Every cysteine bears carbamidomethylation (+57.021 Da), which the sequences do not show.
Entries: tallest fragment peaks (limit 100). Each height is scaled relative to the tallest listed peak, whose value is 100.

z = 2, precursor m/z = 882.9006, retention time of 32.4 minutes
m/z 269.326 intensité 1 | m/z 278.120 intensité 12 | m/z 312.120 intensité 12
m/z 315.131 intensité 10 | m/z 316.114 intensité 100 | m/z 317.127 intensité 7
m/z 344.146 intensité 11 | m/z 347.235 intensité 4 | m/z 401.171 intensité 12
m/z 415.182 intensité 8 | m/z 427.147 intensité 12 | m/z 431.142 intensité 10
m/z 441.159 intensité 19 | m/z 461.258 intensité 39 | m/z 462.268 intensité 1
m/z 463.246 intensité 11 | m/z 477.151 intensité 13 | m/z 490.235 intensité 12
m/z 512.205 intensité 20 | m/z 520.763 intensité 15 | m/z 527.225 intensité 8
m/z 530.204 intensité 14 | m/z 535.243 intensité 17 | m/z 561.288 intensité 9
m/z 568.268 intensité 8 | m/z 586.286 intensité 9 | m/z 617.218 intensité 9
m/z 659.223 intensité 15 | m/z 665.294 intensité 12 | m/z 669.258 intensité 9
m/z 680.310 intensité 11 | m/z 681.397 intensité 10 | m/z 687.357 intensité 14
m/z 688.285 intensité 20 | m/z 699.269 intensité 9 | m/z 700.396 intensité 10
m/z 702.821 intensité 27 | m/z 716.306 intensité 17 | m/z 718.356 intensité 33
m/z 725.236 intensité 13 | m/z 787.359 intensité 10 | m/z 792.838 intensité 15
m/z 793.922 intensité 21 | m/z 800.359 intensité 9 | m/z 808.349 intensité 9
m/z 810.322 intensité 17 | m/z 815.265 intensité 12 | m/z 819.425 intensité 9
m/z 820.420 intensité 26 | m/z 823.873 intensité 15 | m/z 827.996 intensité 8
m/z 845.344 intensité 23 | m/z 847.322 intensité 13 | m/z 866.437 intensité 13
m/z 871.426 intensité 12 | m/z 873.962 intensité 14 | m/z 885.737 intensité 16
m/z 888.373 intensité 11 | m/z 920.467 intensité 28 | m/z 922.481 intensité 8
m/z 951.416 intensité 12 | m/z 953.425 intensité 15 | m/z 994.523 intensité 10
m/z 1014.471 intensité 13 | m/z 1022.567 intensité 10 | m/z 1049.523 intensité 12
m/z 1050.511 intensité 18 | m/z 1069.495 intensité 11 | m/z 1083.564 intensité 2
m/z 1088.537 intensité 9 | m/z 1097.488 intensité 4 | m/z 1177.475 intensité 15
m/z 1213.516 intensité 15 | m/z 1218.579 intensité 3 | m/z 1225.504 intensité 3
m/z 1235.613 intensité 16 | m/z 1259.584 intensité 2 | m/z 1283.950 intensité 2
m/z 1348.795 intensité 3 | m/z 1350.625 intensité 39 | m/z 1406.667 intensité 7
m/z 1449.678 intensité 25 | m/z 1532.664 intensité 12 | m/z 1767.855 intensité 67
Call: DAEVDWETTEQNISK, 0.99
Calculated monoisotopic mass: 1763.7850 Da | Precursor mass error: +0.9 ppm | Matched intensity: 27% | Bonds covered: 7 of 14
Marked peaks:
- 316.114: b3
- 344.146: internal EVD
- 347.235: y3
- 415.182: b4
- 512.205: b5-H2O
- 530.204: b5
- 716.306: b6
- 819.425: y7
- 845.344: b7
- 920.467: y8
- 1049.523: y9
- 1218.579: y10-NH3
- 1235.613: y10
- 1350.625: y11
- 1449.678: y12

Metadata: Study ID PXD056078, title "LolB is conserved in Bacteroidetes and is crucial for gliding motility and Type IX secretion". Taxon: Flavobacterium johnsoniae. enzyme=trypsin. Measurements were performed with timsTOF Pro as the instrument.